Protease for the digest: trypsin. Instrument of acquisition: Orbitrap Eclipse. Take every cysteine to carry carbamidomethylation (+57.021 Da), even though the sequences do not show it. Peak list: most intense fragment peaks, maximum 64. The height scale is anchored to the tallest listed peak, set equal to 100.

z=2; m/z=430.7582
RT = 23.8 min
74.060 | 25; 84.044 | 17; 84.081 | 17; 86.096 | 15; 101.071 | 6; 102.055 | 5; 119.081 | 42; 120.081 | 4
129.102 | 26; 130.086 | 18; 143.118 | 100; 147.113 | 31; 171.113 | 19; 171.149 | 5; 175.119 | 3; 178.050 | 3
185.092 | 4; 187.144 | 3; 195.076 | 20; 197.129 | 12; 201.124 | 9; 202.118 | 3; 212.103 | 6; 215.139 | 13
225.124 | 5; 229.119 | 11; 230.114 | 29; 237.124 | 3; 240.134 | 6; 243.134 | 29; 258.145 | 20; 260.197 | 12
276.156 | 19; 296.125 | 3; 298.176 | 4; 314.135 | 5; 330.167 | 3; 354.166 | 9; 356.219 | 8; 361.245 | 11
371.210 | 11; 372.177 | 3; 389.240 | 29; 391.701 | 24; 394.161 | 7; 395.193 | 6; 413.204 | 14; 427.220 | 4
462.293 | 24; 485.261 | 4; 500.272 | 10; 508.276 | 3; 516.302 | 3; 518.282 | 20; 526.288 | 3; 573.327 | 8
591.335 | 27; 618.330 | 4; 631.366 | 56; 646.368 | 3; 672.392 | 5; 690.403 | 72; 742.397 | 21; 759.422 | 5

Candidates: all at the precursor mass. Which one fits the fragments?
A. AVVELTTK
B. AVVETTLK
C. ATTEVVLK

AVVETTLK, candidate B.

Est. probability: 0.99
Annotated peaks:
143.118: a2
690.403: y6
147.113: y1
591.335: y5
129.102: y1-18
74.060: imm. T
462.293: y4
171.113: b2
130.086: y1-17
84.044: imm. E-18
84.081: imm. K-17
86.096: imm. L/I
260.197: y2
361.245: y3
500.272: b5
573.327: y5-18
102.055: imm. E
672.392: y6-18
330.167: internal-VET